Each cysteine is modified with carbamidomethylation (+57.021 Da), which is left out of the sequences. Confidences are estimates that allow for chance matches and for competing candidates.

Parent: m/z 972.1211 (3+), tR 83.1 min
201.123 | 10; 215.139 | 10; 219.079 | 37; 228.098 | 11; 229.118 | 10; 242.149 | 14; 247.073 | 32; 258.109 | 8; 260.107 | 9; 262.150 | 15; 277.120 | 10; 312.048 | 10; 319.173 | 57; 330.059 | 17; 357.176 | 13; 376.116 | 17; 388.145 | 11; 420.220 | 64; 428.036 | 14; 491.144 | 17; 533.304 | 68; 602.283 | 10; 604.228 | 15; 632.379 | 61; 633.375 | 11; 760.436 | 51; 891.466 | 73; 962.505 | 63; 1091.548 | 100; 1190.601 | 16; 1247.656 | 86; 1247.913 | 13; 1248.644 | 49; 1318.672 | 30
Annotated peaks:
262.150	y2
319.173	y3
420.220	y4
533.304	y5
632.379	y6
760.436	y7
891.466	y8
962.505	y9
1091.548	y10
1190.601	y11
1247.656	y12
1318.672	y13
247.073	b2
376.116	b3
491.144	b4
604.228	b5
219.079	a2
201.123	int. DL-28
215.139	int. TL
229.118	int. DL
242.149	int. LQ
258.109	int. QE
260.107	int. MQ
277.120	int. EF
357.176	int. DLQ
Possible sequences: {"DMEDLQEFETLASSAGVEAMQVITGSR": "very strong"}
Mods: none; Calculated mass: 2913.3372 Da; Mass error: +1.5 ppm; Cleavages seen: 16 of 26; Order not fixed by the main ion series: D1-M2, Q6-S14, S26-R27

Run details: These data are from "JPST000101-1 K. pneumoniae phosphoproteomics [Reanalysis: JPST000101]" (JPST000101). Taxonomy: Klebsiella pneumoniae. Sample conditions: extract: phosphopeptide enrichment. The peptides come from proteins digested with trypsin. Source instrument: TripleTOF 5600.